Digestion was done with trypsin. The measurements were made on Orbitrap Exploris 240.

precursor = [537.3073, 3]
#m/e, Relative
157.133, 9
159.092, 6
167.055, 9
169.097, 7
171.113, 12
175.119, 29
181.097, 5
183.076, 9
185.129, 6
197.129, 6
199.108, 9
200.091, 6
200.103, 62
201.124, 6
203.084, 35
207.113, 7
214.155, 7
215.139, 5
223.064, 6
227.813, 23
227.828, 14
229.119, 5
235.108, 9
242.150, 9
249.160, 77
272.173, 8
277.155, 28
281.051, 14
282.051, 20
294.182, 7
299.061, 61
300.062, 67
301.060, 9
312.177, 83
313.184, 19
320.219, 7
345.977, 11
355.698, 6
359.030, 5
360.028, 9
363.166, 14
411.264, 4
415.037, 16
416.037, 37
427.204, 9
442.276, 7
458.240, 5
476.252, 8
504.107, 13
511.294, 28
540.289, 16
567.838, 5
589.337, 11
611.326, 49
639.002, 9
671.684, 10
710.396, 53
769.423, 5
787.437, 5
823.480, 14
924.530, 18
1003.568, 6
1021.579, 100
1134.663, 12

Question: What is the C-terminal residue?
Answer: R, arginine.

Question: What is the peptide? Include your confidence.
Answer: {"LYAQLPTIVAIDHR": "high, 99%"}

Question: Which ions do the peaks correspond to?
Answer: 175.119 y1 | 312.177 y2 | 427.204 y3 | 540.289 y4 | 611.326 y5 | 710.396 y6 | 355.698 y6^2+ | 823.480 y7 | 924.530 y8 | 1021.579 y9 | 511.294 y9^2+ | 1134.663 y10 | 567.838 y10^2+ | 277.155 b2 | 476.252 b4 | 589.337 b5 | 787.437 b7 | 1003.568 y9-18 | 458.240 b4-18 | 769.423 b7-18 | 249.160 a2 | 157.133 AI-28 internal | 171.113 VA internal | 181.097 PT-18 internal | 185.129 AI internal | 197.129 TI-18 internal | 199.108 PT internal | 200.103 AQ internal | 201.124 ID-28 internal | 207.113 YA-28 internal | 214.155 QL-28 internal | 215.139 TI internal | 229.119 ID internal | 235.108 YA internal | 242.150 QL internal | 363.166 YAQ internal | 411.264 PTIV internal

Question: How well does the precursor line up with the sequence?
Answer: The m/z calculates to 537.3069, so the error is +0.8 ppm.

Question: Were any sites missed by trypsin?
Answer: No, none.